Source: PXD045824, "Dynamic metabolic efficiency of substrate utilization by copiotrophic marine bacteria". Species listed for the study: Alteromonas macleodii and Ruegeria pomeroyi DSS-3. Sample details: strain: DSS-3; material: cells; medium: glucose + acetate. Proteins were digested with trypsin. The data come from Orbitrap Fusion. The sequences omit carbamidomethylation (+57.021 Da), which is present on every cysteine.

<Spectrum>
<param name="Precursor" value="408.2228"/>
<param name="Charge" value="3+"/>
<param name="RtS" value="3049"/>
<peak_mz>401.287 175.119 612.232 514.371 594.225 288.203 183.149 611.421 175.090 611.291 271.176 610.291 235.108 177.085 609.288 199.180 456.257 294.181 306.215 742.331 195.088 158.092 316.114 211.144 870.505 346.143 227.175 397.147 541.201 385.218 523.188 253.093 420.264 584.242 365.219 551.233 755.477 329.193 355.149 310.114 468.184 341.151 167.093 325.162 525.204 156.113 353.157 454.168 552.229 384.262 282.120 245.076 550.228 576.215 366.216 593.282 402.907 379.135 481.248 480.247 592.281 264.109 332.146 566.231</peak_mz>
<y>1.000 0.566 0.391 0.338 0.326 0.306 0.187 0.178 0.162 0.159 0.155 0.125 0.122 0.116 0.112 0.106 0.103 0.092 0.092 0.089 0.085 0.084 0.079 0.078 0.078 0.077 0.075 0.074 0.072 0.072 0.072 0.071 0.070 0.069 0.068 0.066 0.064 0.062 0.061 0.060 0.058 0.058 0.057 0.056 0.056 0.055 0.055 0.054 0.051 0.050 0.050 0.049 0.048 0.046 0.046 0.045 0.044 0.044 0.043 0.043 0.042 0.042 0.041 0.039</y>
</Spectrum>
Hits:
1. ASGHDGSPIILR - firm, 99%
Mods: none
Formula: C52H87N17O17
Theoretical neutral mass: 1221.6466 Da
Precursor error: -0.0 ppm
Cleavages seen: 8 of 11
Protein's organism: Ruegeria pomeroyi
Fragment assignments: 175.119 [y1], 288.203 [y2], 401.287 [y3], 514.371 [y4], 611.421 [y5], 306.215 [y5^2+], 755.477 [y7], 870.505 [y8], 353.157 [b4], 468.184 [b5], 525.204 [b6], 612.232 [b7], 355.149 [b8^2+], 158.092 [y1-17], 271.176 [y2-17], 384.262 [y3-17], 594.225 [b7-18], 346.143 [b8-18^2+], 325.162 [a4], 584.242 [a7], 167.093 [GH-28 internal], 183.149 [PI-28 internal], 195.088 [GH internal], 199.180 [II-28 internal], 211.144 [PI internal], 227.175 [II internal], 253.093 [HD internal], 264.109 [SGH-18 internal], 282.120 [SGH internal], 310.114 [GHD internal], 397.147 [SGHD internal]